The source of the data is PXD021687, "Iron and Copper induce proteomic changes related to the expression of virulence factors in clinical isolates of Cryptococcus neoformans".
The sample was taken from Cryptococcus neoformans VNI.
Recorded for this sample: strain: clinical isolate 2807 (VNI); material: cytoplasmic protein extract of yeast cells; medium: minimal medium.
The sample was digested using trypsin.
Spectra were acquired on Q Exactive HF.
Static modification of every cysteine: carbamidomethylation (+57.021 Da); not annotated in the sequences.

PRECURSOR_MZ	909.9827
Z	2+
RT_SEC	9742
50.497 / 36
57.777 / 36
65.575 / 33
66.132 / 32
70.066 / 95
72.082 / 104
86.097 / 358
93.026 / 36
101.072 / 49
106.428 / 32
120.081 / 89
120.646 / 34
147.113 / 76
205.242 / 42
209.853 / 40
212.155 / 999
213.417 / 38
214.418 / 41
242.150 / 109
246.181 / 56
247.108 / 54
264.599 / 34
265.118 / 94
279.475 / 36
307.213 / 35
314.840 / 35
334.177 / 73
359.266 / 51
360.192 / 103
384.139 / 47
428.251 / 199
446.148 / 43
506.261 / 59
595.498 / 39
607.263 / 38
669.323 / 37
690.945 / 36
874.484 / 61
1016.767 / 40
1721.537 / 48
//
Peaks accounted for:
72.082 immonium V
86.097 immonium L/I
101.072 immonium Q
147.113 y1
246.181 y2
247.108 b2-H2O
265.118 b2
359.266 y3
360.192 b3-H2O
506.261 b4
669.323 b5
874.484 y8
Rank 1: YTLQYYLDLTDALVK
Conf.: 99%
Mass error: +3.1 ppm
Cleavages seen: 7 of 14
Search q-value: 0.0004
From protein: Pyruvate carboxylase (CNAG_05907, J9VP17)
Residues: 744-758
Measured neutral mass: 1817.951 Da